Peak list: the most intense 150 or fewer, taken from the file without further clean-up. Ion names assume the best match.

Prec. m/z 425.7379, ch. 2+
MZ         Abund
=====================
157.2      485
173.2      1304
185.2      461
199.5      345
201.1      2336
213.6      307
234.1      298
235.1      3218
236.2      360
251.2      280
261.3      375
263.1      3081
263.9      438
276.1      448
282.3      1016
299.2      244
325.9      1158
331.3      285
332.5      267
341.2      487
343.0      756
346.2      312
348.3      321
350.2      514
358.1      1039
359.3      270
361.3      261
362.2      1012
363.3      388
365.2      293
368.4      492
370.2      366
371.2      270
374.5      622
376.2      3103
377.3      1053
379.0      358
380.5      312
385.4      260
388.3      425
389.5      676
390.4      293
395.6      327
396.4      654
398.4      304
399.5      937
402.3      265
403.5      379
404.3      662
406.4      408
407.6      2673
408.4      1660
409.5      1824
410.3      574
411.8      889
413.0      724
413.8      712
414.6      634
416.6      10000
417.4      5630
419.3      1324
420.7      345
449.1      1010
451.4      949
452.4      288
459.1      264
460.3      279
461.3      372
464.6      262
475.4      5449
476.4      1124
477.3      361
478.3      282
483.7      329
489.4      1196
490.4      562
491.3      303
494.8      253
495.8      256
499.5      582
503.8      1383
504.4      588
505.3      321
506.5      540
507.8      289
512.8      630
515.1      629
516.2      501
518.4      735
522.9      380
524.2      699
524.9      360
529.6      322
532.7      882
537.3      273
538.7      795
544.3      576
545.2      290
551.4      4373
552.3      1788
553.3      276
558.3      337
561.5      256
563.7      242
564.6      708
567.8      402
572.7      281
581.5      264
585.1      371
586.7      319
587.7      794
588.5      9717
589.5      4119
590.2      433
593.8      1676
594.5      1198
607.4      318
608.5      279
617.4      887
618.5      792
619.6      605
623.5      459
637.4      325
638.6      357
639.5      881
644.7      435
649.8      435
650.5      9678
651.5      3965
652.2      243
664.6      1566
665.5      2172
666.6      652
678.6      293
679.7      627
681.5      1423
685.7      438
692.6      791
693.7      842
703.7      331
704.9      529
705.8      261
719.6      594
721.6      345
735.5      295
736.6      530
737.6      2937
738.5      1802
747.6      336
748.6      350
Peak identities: [(362.2, "y3"), (475.4, "y4"), (588.5, "y5"), (263.1, "b2"), (376.2, "b3"), (489.4, "b4"), (617.4, "b5"), (358.1, "b3-H2O"), (235.1, "a2"), (416.6, "precursor-H2O++"), (359.3, "b3-H2O isotope"), (377.3, "b3 isotope"), (476.4, "y4 isotope"), (589.5, "y5 isotope")]
Peptide matches: {"DFLIQSK": "90%"}
Modifications: none; Calculated mass: 849.4596 Da; Error: +1.9 ppm; Bonds covered: 4 of 6; Precursor neutral mass: 849.461 Da; Order taken from the database: D1-F2, S6-K7

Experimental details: Taxonomy: Selaginella moellendorffii. Recorded for this sample: run type: fraction series; material: green tissue; extract: native protein extract, size exclusion chromatography; fraction: SEC fraction 05. Cleavage enzyme: trypsin. Spectra were acquired on Orbitrap Fusion Lumos. Fragment tolerance: 0.5 m/z.